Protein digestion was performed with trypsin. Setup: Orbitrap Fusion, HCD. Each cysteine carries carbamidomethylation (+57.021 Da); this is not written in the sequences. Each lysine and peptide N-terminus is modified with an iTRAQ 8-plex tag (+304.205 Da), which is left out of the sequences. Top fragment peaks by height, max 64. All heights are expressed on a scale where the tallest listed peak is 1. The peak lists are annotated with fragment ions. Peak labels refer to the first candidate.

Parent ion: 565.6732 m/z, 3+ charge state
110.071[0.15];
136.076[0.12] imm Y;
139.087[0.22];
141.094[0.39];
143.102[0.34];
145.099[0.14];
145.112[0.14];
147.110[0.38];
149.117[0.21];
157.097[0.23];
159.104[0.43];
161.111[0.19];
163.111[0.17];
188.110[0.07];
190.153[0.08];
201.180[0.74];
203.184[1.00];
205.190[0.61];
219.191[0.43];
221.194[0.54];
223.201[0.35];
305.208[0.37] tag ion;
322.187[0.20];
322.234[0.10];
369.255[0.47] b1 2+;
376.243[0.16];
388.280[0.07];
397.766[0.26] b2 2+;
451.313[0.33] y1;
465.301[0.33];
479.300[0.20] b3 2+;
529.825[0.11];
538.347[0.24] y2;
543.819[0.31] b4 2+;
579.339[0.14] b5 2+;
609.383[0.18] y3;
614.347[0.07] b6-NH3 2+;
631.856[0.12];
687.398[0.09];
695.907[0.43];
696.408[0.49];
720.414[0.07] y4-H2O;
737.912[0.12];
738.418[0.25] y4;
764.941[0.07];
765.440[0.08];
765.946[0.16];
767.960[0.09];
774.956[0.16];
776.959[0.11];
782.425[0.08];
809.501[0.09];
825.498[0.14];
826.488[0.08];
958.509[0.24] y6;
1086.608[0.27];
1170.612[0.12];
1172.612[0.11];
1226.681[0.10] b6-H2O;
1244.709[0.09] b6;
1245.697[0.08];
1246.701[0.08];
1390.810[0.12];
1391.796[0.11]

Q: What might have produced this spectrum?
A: KGYEASK (prob. 99%)